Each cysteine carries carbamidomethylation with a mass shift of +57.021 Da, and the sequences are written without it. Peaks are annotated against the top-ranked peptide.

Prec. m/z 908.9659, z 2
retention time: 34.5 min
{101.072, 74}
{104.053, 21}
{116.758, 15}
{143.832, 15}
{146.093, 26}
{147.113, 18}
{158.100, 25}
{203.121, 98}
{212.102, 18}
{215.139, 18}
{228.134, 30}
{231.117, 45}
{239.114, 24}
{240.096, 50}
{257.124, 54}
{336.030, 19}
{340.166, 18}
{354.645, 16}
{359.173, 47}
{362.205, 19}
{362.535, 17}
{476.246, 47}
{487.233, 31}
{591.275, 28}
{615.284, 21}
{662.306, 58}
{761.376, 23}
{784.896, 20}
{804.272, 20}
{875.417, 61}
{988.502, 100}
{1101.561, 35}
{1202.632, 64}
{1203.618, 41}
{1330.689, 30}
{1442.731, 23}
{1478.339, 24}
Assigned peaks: y1 (147.113) | y4 (362.205) | y5 (476.246) | y6 (591.275) | y7 (662.306) | y8 (761.376) | y9 (875.417) | y10 (988.502) | y12 (1202.632) | y13 (1330.689) | b2 (231.117) | b3 (359.173) | b4 (487.233) | b5 (615.284) | y15-H2O++ (784.896) | a2 (203.121) | int(TI) (215.139) | int(VQ) (228.134) | int(QQ) (257.124) | immonium Q (101.072) | immonium M (104.053)
Top hit: MVQQQTILNVADNSGAK
Chance of being right: 0.99
Competing matches: none
Share of listed intensity explained: 70%
Bonds covered: 12 of 16
Observed mass: 1815.917 Da
Residues whose order the peaks leave open: M1-V2, T6-I7, S14-A16

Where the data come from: Proteolysis: trypsin. Mass spectrometer Q Exactive HF, fragmentation HCD.